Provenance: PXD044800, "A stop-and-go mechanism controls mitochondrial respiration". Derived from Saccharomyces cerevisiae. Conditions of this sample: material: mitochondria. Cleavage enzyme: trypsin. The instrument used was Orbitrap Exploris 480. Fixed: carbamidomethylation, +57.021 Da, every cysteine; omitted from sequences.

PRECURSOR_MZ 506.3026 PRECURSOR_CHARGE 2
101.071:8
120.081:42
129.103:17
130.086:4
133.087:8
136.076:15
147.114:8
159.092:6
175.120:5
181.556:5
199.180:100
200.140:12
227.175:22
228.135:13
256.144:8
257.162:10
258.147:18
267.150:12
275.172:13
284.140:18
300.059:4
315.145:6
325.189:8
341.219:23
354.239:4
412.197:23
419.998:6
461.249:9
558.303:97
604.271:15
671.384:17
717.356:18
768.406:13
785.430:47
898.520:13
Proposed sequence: LINLPWQK, 99%
Modified residues: none | Monoisotopic mass: 1010.5913 Da | Error: -0.6 ppm | Bond coverage: 7 of 7 | Organism: Saccharomyces cerevisiae | Observed mass: 1010.591 Da
Identified fragments: a2 = 199.180; y4 = 558.303; y6 = 785.430; PWQ internal = 412.197; b3 = 341.219; b2 = 227.175; y2-NH3 = 258.147; PW internal = 284.140; y5 = 671.384; y1-H2O = 129.103; y6-NH3 = 768.406; y2 = 275.172; y7 = 898.520; IN internal = 228.135; IN-CO internal = 200.140; y2-H2O = 257.162; y3 = 461.249; immonium Q = 101.071; NLP internal = 325.189; PW-CO internal = 256.144; y1 = 147.114; WQ internal = 315.145; immonium W = 159.092; y1-NH3 = 130.086